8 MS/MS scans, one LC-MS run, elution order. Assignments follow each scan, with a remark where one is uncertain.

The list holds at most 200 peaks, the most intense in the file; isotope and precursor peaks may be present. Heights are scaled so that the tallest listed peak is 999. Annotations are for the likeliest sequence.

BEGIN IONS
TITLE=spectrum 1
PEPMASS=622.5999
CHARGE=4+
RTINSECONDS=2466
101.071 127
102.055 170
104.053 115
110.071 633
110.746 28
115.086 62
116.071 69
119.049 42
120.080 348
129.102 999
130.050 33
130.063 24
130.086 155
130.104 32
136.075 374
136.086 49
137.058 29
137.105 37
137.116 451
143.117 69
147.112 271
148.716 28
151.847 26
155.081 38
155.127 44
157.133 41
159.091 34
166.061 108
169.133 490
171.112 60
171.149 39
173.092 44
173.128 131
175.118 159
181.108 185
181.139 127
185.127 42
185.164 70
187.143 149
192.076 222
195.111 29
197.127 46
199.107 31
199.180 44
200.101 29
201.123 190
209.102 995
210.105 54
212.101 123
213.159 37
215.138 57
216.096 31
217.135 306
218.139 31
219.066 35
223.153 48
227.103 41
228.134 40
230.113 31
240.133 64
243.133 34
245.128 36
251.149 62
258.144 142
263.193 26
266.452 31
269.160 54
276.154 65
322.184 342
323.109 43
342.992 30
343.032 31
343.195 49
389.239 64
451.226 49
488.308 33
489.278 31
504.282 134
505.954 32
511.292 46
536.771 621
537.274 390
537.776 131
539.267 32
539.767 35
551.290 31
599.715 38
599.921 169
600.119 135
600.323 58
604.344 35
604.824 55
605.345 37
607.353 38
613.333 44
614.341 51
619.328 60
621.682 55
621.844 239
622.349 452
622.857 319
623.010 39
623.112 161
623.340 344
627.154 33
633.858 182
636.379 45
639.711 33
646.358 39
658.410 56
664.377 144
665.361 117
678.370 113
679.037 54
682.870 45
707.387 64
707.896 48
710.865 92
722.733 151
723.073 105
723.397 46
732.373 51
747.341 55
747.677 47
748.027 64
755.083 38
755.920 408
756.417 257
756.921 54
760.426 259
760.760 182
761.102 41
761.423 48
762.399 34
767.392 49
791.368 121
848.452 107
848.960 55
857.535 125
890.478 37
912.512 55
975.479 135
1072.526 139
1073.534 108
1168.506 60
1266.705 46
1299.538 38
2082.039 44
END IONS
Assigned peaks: y1 = 147.112, y2 = 276.154, y3 = 389.239, y4 = 488.308, y6 = 658.410, y8 = 857.535, y12²⁺ = 605.345, y13 = 1266.705, y13²⁺ = 633.858, y14²⁺ = 707.387, y15²⁺ = 755.920, y15³⁺ = 504.282, y17²⁺ = 848.452, y18²⁺ = 912.512, y19³⁺ = 646.358, y22³⁺ = 722.733, y23³⁺ = 760.426, b2 = 209.102, b3 = 322.184, b6 = 551.290, b7 = 664.377, b10²⁺ = 489.278, y1-H2O = 129.102, y1-NH3 = 130.086, y2-H2O = 258.144, a2 = 181.108, a7 = 636.379, int(GTA-H2O) = 212.101, int(GAS) = 216.096, int(GTA) = 230.113, int(LGTA) = 343.195, immonium E = 102.055, immonium H = 110.071, immonium F = 120.080, b2 13C = 210.105, y14²⁺ 13C = 707.896, y22³⁺ 13C = 723.073, y15²⁺ 13C = 756.417, y15²⁺ 13C2 = 756.921, y23³⁺ 13C = 760.760, y17²⁺ 13C = 848.960
Peptide candidates: {"AHLGTALKANPFGGASHAKGIVLEK": 0.99}
Mods: none
Calculated mass: 2486.3758 Da
Error: -2.1 ppm

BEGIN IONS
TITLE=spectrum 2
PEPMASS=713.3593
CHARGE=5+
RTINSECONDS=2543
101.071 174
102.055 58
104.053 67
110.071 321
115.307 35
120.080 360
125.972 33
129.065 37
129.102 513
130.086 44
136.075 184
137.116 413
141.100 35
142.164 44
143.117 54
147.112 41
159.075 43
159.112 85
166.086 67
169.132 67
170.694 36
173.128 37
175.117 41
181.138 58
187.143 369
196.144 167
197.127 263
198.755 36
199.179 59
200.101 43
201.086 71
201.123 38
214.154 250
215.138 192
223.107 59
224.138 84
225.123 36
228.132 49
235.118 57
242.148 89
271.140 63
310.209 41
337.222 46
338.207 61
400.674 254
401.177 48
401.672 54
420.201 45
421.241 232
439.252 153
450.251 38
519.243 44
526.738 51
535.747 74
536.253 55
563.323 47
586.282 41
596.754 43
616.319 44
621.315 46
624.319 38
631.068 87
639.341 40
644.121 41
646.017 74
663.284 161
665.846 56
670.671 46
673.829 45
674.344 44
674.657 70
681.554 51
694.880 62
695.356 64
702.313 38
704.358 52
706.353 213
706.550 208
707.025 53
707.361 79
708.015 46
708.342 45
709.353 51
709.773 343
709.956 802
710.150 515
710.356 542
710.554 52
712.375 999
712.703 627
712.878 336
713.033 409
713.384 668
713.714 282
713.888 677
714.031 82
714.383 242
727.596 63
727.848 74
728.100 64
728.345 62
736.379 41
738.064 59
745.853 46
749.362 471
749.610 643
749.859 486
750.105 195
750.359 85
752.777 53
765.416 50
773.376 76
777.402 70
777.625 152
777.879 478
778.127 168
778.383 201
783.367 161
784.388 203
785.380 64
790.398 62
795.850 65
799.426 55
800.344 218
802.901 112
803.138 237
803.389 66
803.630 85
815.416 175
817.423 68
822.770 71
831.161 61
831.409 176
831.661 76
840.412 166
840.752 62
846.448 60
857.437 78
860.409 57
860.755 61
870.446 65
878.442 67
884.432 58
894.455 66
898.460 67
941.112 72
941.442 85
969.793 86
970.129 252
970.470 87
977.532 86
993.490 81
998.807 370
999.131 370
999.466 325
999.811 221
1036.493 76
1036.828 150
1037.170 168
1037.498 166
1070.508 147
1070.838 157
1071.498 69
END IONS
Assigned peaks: y1 = 175.117, y3 = 420.201, y5 = 663.284, y6 = 800.344, y6²⁺ = 400.674, y24³⁺ = 969.793, y25³⁺ = 998.807, y26³⁺ = 1036.493, b2 = 242.148, b2-H2O = 224.138, b2-NH3 = 225.123, b3-H2O = 337.222, b3-NH3 = 338.207, b4-NH3 = 439.252, a1 = 101.071, a2 = 214.154, p-NH3⁵⁺ = 709.956, int(RDE) = 401.177, immonium E = 102.055, immonium M = 104.053, immonium H = 110.071, y24³⁺ 13C = 970.129, y24³⁺ 13C2 = 970.470, y26³⁺ 13C = 1036.828, y26³⁺ 13C2 = 1037.170, y26³⁺ 13C3 = 1037.498
Peptide candidates: {"QLLTLSSELSQARDENKRTHNDIIHNENMR": 0.60, "something unlisted": 0.40}

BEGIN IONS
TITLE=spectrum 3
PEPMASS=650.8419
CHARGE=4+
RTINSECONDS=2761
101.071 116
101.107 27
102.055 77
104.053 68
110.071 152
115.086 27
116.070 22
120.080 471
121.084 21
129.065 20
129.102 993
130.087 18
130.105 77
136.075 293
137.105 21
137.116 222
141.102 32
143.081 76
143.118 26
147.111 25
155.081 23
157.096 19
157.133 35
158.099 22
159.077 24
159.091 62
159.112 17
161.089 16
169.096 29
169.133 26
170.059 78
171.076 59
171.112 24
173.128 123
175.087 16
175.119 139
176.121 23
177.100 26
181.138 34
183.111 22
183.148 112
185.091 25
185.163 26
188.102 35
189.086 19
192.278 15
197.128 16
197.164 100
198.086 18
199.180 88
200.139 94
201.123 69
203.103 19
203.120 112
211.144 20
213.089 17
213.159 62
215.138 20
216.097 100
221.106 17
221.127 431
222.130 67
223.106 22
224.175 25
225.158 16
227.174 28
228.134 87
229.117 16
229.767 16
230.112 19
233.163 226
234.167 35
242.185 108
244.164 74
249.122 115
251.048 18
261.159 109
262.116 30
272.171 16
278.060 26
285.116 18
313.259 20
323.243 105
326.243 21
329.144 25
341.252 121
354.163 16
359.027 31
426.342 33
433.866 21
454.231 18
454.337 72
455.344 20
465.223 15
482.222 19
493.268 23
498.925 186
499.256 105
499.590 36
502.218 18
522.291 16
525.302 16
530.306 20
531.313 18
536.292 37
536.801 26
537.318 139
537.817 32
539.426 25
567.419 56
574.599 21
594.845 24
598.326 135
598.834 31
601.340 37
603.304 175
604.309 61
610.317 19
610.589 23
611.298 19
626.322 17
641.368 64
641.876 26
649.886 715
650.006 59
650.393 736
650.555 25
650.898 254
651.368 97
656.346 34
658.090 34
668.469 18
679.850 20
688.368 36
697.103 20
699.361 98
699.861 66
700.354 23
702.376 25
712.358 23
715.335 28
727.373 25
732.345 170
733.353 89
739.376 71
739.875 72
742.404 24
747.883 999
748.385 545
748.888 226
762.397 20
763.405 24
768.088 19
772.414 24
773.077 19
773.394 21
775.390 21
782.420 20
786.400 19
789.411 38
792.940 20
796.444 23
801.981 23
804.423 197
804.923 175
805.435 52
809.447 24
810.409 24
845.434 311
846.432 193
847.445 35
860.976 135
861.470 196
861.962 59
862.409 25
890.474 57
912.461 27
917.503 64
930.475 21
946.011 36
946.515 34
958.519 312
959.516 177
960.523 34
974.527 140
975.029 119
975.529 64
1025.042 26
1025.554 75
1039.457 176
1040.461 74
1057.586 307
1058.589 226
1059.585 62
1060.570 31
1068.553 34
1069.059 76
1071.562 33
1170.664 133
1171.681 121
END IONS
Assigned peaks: y1 = 175.119, y7 = 810.409, y10²⁺ = 598.326, y12²⁺ = 699.361, y13²⁺ = 747.883, y13³⁺ = 498.925, y14²⁺ = 804.423, y15²⁺ = 860.976, y16²⁺ = 917.503, y17²⁺ = 946.011, y18²⁺ = 974.527, y19²⁺ = 1025.042, y20²⁺ = 1068.553, b2 = 249.122, b18³⁺ = 626.322, y13-NH3²⁺ = 739.376, b9-NH3 = 862.409, b18-NH3²⁺ = 930.475, a2 = 221.127, int(TGG-H2O) = 198.086, int(TGG) = 216.097, int(GGL) = 228.134, immonium Q = 101.071, immonium K = 101.107, immonium F = 120.080, immonium Y = 136.075, immonium F 13C = 121.084, y1 13C = 176.121, a2 13C = 222.130, y13³⁺ 13C = 499.256, y13³⁺ 13C2 = 499.590, y12²⁺ 13C = 699.861, y13-NH3²⁺ 13C = 739.875, y13²⁺ 13C = 748.385, y13²⁺ 13C2 = 748.888, y14²⁺ 13C = 804.923, y15²⁺ 13C = 861.470, y17²⁺ 13C = 946.515, y18²⁺ 13C = 975.029, y18²⁺ 13C2 = 975.529, y20²⁺ 13C = 1069.059
Peptide candidates: {"TFNTSTGGLLLPSDTKRSQIYGSR via the M+1 peak": 0.90}
Mods: none
Calculated mass: 2598.3402 Da

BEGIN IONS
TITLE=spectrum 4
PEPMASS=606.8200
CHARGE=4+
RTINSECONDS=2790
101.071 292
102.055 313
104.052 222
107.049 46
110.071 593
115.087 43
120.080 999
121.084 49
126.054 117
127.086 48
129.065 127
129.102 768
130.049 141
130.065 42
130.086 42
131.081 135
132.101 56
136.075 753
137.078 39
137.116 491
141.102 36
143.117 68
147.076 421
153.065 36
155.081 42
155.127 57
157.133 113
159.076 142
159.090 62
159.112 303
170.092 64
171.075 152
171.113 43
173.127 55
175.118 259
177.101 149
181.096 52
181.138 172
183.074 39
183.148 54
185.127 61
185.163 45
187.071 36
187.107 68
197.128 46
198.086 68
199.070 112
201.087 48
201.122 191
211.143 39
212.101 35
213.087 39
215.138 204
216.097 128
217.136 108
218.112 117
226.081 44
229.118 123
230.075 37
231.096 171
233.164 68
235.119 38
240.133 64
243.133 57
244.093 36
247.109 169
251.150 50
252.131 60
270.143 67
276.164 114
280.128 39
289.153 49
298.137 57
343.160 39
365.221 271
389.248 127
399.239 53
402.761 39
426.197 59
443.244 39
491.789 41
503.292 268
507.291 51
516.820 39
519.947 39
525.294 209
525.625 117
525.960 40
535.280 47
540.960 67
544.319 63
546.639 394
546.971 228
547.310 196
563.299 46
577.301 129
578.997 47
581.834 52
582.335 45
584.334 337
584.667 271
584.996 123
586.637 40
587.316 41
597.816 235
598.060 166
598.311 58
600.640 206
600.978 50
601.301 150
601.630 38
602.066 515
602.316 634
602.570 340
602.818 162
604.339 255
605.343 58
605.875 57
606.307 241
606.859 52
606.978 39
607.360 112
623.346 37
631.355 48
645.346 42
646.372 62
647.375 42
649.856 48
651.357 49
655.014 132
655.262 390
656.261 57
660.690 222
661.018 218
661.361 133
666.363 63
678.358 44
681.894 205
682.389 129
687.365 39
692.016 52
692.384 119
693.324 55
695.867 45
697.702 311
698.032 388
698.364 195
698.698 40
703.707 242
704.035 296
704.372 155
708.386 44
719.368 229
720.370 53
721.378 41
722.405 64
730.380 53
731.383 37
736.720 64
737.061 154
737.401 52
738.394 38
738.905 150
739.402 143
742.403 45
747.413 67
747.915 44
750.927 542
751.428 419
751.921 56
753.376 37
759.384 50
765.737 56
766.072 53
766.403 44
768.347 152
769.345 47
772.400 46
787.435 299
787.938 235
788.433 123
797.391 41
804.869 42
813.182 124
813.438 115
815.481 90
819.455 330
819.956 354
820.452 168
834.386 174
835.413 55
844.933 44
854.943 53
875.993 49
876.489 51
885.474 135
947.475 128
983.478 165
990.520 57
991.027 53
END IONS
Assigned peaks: y1 = 175.118, y2 = 276.164, y3 = 389.248, y4 = 503.292, y5 = 604.339, y6 = 719.368, y7 = 834.386, y8 = 947.475, y13²⁺ = 750.927, y14²⁺ = 819.455, y14³⁺ = 546.639, y15²⁺ = 875.993, y15³⁺ = 584.334, y17³⁺ = 660.690, y18³⁺ = 703.707, y19³⁺ = 736.720, y20³⁺ = 765.737, b2 = 216.097, y5-NH3 = 587.316, b2-H2O = 198.086, b2-NH3 = 199.070, b3-NH3 = 298.137, b4-H2O = 426.197, b6-H2O = 655.262, b7-H2O = 768.347, b13-NH3²⁺ = 730.380, a1 = 101.071, p-H2O⁴⁺ = 602.066, p-NH3⁴⁺ = 602.316, int(VEN) = 343.160, immonium E = 102.055, immonium H = 110.071, y14³⁺ 13C = 546.971, y14³⁺ 13C2 = 547.310, y15³⁺ 13C = 584.667, y15³⁺ 13C2 = 584.996, p-NH3⁴⁺ 13C = 602.570, p-NH3⁴⁺ 13C2 = 602.818, y5 13C = 605.343, b6-H2O 13C = 656.261, y6 13C = 720.370, y6 13C2 = 721.378, y19³⁺ 13C = 737.061, y19³⁺ 13C2 = 737.401, y13²⁺ 13C = 751.428, y20³⁺ 13C = 766.072, y20³⁺ 13C2 = 766.403, b7-H2O 13C = 769.345, y14²⁺ 13C = 819.956, y14²⁺ 13C2 = 820.452, y15²⁺ 13C = 876.489
Peptide candidates: {"QSVENDIHGLRKVIDDTNITR via the M+1 peak": 0.90}
Mods: none
Calculated mass: 2422.2564 Da

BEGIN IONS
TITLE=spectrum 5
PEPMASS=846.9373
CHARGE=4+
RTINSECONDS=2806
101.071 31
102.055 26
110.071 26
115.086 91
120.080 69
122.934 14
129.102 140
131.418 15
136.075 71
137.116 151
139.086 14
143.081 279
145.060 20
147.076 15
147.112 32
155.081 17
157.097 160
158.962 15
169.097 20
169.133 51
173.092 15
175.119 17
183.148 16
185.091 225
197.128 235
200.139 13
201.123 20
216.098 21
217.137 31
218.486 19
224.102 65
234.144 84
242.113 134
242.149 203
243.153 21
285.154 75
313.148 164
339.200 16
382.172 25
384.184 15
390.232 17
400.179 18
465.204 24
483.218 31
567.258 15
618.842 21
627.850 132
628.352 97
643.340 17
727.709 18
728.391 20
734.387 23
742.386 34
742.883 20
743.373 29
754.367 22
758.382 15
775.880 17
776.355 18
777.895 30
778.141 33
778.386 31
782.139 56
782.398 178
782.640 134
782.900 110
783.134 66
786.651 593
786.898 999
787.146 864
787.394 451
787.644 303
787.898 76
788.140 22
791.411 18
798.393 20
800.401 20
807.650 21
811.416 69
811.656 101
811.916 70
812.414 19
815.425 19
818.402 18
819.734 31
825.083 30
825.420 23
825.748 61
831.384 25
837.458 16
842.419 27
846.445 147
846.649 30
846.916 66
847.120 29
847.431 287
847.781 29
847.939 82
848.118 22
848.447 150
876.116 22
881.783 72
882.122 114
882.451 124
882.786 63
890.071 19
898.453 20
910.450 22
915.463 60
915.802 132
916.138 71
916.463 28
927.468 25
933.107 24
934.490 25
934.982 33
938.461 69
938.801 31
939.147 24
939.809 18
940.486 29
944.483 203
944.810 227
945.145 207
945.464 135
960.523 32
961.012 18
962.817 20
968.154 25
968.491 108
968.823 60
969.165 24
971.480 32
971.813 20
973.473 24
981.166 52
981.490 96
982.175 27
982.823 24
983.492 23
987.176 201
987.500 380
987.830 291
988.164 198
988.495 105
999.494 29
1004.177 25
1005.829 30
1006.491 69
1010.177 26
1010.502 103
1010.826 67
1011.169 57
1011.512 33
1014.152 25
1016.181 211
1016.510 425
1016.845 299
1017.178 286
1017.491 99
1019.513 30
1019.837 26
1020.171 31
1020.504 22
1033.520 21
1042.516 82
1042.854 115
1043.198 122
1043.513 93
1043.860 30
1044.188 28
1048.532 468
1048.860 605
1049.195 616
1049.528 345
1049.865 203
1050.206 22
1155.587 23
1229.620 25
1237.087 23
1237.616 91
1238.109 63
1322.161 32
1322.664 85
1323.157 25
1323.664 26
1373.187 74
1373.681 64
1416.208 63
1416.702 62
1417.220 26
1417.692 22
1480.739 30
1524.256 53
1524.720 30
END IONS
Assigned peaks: y1 = 147.112, y2 = 234.144, y4 = 390.232, y11²⁺ = 627.850, y16²⁺ = 934.490, y19³⁺ = 727.709, y20²⁺ = 1155.587, y21³⁺ = 825.083, y23²⁺ = 1322.161, y23³⁺ = 881.783, y24³⁺ = 915.463, y25²⁺ = 1416.208, y25³⁺ = 944.483, y26³⁺ = 968.154, y27³⁺ = 987.176, y28³⁺ = 1016.181, y29³⁺ = 1048.532, y29⁴⁺ = 786.651, y30⁴⁺ = 811.416, b2 = 143.081, b3 = 242.149, b4 = 339.200, b9 = 742.386, y1-H2O = 129.102, y11-H2O²⁺ = 618.842, b20-H2O²⁺ = 999.494, a2 = 115.086, p-H2O⁴⁺ = 842.419, int(SGA) = 216.098, int(PSG-H2O) = 224.102, int(PSG) = 242.113, int(PSGA) = 313.148, int(PSGAS) = 400.179, immonium E = 102.055, immonium Y = 136.075, b3 13C = 243.153, y11²⁺ 13C = 628.352, y29⁴⁺ 13C = 786.898, y29⁴⁺ 13C2 = 787.146, y29⁴⁺ 13C3 = 787.394, y21³⁺ 13C = 825.420, y21³⁺ 13C2 = 825.748, y23³⁺ 13C = 882.122, y23³⁺ 13C2 = 882.451, y23³⁺ 13C3 = 882.786, y24³⁺ 13C = 915.802, y24³⁺ 13C2 = 916.138, y25³⁺ 13C = 944.810, y25³⁺ 13C2 = 945.145, y28³⁺ 13C = 1016.510, y28³⁺ 13C2 = 1016.845, y28³⁺ 13C3 = 1017.178, y29³⁺ 13C = 1048.860, y29³⁺ 13C2 = 1049.195, y29³⁺ 13C3 = 1049.528, y23²⁺ 13C = 1322.664, y23²⁺ 13C2 = 1323.157, y23²⁺ 13C3 = 1323.664, y25²⁺ 13C = 1416.702
Peptide candidates: {"AAVPSGASTGIYEALELRDNDKTRYMGKGVSK": 0.90}
Mods: none
Calculated mass: 3383.7144 Da
Error: +1.7 ppm

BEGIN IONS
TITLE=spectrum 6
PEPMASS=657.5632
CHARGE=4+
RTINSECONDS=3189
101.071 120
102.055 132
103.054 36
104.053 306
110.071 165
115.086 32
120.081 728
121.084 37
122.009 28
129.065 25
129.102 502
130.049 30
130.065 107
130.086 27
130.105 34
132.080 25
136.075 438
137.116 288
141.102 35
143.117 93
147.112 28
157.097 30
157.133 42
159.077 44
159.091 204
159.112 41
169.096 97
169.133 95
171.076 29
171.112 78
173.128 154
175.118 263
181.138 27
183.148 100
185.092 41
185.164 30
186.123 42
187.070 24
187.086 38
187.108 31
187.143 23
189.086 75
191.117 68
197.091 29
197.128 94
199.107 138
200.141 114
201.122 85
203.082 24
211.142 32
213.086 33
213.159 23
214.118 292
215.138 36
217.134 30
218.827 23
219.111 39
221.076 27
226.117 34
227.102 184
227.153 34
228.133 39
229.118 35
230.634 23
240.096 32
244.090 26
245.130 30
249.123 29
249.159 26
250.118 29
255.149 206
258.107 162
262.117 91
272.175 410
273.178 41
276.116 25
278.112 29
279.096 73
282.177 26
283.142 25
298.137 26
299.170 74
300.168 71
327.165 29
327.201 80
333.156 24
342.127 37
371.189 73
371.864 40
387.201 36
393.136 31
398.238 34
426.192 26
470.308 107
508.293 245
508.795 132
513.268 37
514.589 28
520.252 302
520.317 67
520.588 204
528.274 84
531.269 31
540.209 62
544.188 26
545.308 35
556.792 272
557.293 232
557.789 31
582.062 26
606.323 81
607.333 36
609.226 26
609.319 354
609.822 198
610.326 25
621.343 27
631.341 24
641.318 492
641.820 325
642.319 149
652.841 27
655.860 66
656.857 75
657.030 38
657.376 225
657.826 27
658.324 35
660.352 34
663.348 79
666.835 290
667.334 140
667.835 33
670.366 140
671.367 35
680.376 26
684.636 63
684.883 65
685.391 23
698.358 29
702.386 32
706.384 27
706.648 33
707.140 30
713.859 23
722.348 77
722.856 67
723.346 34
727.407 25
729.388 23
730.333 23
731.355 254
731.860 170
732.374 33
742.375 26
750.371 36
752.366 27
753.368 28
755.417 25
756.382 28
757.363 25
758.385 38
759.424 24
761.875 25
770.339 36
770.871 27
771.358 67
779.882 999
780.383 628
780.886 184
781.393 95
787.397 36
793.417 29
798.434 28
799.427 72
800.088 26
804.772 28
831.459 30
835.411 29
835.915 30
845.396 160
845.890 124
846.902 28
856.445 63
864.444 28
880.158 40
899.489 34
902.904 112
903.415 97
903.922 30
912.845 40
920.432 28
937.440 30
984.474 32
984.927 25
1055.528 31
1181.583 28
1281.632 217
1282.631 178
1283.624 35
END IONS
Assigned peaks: y1 = 175.118, y8²⁺ = 508.293, y10²⁺ = 609.319, y11²⁺ = 666.835, y12²⁺ = 731.355, y13²⁺ = 779.882, y13³⁺ = 520.252, y14²⁺ = 845.396, y15²⁺ = 902.904, b2 = 214.118, b3 = 327.201, b4 = 398.238, b5 = 545.308, b8 = 937.440, y9-H2O²⁺ = 556.792, y12-H2O²⁺ = 722.348, y13-H2O²⁺ = 770.871, y13-NH3²⁺ = 771.358, b2-NH3 = 197.091, b5-NH3 = 528.274, a2 = 186.123, int(VA-CO) = 143.117, int(VA) = 171.112, int(AF-CO) = 191.117, int(PE-CO) = 199.107, int(AF) = 219.111, int(PE) = 227.102, int(NI) = 228.133, int(NY-CO) = 250.118, int(FN) = 262.117, int(NY) = 278.112, int(YD) = 279.096, int(NIA) = 299.170, int(AFN) = 333.156, int(PED) = 342.127, int(NYD) = 393.136, int(FNYD) = 540.209, int(PEDSD) = 544.188, immonium E = 102.055, immonium M = 104.053, immonium H = 110.071, immonium F = 120.081, immonium Y = 136.075, immonium F 13C = 121.084, y8²⁺ 13C = 508.795, y13³⁺ 13C = 520.588, y9-H2O²⁺ 13C = 557.293, y10²⁺ 13C = 609.822, y10²⁺ 13C2 = 610.326, y11²⁺ 13C = 667.334, y11²⁺ 13C2 = 667.835, y12-H2O²⁺ 13C = 722.856, y12²⁺ 13C = 731.860, y13²⁺ 13C = 780.383, y13²⁺ 13C2 = 780.886, y13²⁺ 13C3 = 781.393, y14²⁺ 13C = 845.890
Peptide candidates: {"VNIAFNYDMPEDSDTYLHRVAR via the M+1 peak": 0.90}
Mods: none
Calculated mass: 2625.2282 Da

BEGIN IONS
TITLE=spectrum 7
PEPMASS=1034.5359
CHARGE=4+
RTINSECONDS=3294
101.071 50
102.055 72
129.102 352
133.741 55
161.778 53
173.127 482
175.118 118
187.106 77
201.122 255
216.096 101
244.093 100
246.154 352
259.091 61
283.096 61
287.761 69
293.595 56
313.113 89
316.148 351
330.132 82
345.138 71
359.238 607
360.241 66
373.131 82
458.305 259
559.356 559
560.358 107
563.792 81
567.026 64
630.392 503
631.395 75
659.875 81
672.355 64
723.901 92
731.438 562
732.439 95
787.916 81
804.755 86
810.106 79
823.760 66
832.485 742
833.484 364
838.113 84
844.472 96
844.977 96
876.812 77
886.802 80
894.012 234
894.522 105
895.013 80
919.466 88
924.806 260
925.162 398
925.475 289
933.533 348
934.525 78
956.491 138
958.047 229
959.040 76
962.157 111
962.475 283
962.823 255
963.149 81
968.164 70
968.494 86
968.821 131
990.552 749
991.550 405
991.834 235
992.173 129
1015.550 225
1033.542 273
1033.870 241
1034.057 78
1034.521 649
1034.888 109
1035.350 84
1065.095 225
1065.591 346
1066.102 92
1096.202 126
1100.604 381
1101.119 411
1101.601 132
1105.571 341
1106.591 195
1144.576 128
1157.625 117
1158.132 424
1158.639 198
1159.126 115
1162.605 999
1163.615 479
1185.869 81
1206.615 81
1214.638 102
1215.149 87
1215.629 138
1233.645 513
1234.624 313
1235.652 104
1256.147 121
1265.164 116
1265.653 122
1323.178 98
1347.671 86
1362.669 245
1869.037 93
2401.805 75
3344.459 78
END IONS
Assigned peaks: y1 = 175.118, y2 = 246.154, y3 = 359.238, y4 = 458.305, y5 = 559.356, y6 = 630.392, y7 = 731.438, y8 = 832.485, y9 = 933.533, y10 = 990.552, y11 = 1105.571, y12 = 1162.605, y13 = 1233.645, y14 = 1362.669, b2 = 201.122, b3 = 316.148, b6 = 672.355, b11²⁺ = 659.875, b13²⁺ = 723.901, b15²⁺ = 844.472, b16²⁺ = 894.012, b17²⁺ = 958.047, b18²⁺ = 1015.550, b19²⁺ = 1065.095, b20²⁺ = 1100.604, b21²⁺ = 1157.625, b22²⁺ = 1214.638, b22³⁺ = 810.106, b23²⁺ = 1265.164, b25³⁺ = 924.806, y12-H2O = 1144.576, y13-H2O = 1215.629, a2 = 173.127, int(NT) = 216.096, int(QD) = 244.093, int(EE) = 259.091, int(TNE) = 345.138, int(NEE) = 373.131, immonium Q = 101.071, immonium E = 102.055, y3 13C = 360.241, y5 13C = 560.358, y6 13C = 631.395, y7 13C = 732.439, y8 13C = 833.484, b15²⁺ 13C = 844.977, y10 13C = 991.550, b19²⁺ 13C = 1065.591, b19²⁺ 13C2 = 1066.102, b21²⁺ 13C = 1158.132, b21²⁺ 13C2 = 1158.639, y12 13C = 1163.615, b22²⁺ 13C = 1215.149
Peptide candidates: {"SIDLKDKYKNIGAKLVQDVANNTNEEAGDGTTTATVLAR via the M+1 peak": 0.70, "SIDLKDKYKNIGAKLVQDVAN[Deamidated]NTNEEAGDGTTTATVLAR": 0.10, "something unlisted": 0.20}

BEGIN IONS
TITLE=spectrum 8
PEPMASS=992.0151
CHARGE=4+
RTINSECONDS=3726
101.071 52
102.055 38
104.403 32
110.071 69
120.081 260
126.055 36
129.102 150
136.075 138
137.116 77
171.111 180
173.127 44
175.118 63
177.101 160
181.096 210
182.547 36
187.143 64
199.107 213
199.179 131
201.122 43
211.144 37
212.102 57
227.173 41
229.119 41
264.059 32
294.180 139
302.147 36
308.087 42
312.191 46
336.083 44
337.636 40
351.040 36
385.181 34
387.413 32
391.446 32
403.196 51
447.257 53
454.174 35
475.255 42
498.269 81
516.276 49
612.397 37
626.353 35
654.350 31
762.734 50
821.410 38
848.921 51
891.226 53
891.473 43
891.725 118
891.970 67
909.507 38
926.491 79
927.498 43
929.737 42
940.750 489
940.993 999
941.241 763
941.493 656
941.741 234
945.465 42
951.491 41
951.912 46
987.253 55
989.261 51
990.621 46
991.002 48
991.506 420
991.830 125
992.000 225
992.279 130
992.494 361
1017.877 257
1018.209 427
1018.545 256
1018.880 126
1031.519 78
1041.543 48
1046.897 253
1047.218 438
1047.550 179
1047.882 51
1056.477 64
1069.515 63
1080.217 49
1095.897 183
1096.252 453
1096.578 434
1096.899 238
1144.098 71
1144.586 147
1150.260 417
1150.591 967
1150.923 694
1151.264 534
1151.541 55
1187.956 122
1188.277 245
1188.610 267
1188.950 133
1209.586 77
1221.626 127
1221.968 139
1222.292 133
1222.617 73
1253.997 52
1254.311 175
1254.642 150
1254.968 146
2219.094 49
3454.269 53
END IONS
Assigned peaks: y1 = 175.118, y14²⁺ = 821.410, y17²⁺ = 1031.519, y19²⁺ = 1144.098, y27³⁺ = 1047.218, y28³⁺ = 1096.252, y29³⁺ = 1150.591, y32³⁺ = 1254.311, y32⁴⁺ = 940.993, b3 = 302.147, b4 = 403.196, b5 = 516.276, b4-H2O = 385.181, b5-H2O = 498.269, a2 = 177.101, int(PTI-H2O) = 294.180, int(PTI) = 312.191, int(PTIY) = 475.255, immonium E = 102.055, immonium F = 120.081, immonium Y = 136.075, y32⁴⁺ 13C = 941.241, y32⁴⁺ 13C2 = 941.493, y32⁴⁺ 13C3 = 941.741, y27³⁺ 13C = 1047.550, y27³⁺ 13C2 = 1047.882, y28³⁺ 13C = 1096.578, y29³⁺ 13C = 1150.923, y29³⁺ 13C2 = 1151.264, y32³⁺ 13C = 1254.642, y32³⁺ 13C2 = 1254.968
Peptide candidates: {"GFPTIYFSPANKKLNPKKYEGGRELSDFISYLQ[Deamidated]R": 0.50, "GFPTIYFSPAN[Deamidated]KKLNPKKYEGGRELSDFISYLQR": 0.15, "GFPTIYFSPANKKLN[Deamidated]PKKYEGGRELSDFISYLQR": 0.10, "GFPTIYFSPANKKLNPKKYEGGR[Deamidated]ELSDFISYLQR": 0.10, "something unlisted": 0.15}
These differ only in where the modification sits.

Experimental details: organism=Homo sapiens. The study combines limited proteolysis with SILAC to find proteins whose conformation differs between the non-tumorigenic breast epithelial cell line MCF-10A and the breast cancer cell line MCF-7. Lysates from the two labelled cell lines were mixed and digested either with proteinase K then trypsin, or with trypsin alone. MCF-7 versus MCF-7 mixes served as a null control. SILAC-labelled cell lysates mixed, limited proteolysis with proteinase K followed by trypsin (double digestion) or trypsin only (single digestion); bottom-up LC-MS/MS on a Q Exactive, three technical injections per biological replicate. Sample conditions: material: cell lysate; method: SILAC, Q Exactive; silac pair: MCF-10A vs MCF-7. The enzyme used for digestion was trypsin. Dissociation method: HCD.